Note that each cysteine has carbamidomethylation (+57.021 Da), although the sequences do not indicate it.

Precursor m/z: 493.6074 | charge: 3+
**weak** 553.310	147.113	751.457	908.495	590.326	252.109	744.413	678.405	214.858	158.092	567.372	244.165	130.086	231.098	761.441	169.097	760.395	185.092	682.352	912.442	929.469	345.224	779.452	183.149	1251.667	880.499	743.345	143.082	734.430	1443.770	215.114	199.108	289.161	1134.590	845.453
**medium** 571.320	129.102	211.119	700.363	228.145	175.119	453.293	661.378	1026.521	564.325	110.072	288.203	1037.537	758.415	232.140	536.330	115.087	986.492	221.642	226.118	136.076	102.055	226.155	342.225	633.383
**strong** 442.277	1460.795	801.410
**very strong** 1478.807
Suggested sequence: ARPKPQTEEPIGR - 99%
PTMs: none
Elemental formula: C63H107N21O20
Error: +0.2 ppm
Intensity explained: 68%
Backbone bonds with an ion: 10 of 12
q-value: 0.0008
Measured neutral mass: 1477.800 Da
Residues whose order the peaks leave open: A1-R2, P3-K4
Fragment assignments: 102.055 -> imm E, 158.092 -> y1-NH3, 175.119 -> y1, 211.119 -> b2-NH3, 215.114 -> y2-NH3, 221.642 -> y4++, 226.118 -> PQ internal, 226.155 -> PK internal, 228.145 -> b2, 231.098 -> TE internal, 232.140 -> y2, 345.224 -> y3, 442.277 -> y4, 453.293 -> b4, 553.310 -> y5-H2O, 571.320 -> y5, 661.378 -> b6-NH3, 678.405 -> b6, 682.352 -> y6-H2O, 700.363 -> y6, 751.457 -> a7, 761.441 -> b7-H2O, 779.452 -> b7, 801.410 -> y7, 880.499 -> a8, 908.495 -> b8, 912.442 -> y8-NH3, 929.469 -> y8, 1026.521 -> y9, 1037.537 -> b9, 1134.590 -> b10, 1251.667 -> y11, 1478.807 -> prec

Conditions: Sample from Nicotiana benthamiana. Protease for the digest: trypsin. Fragment peaks have been charge-reduced to 1+ wherever their charge could be determined.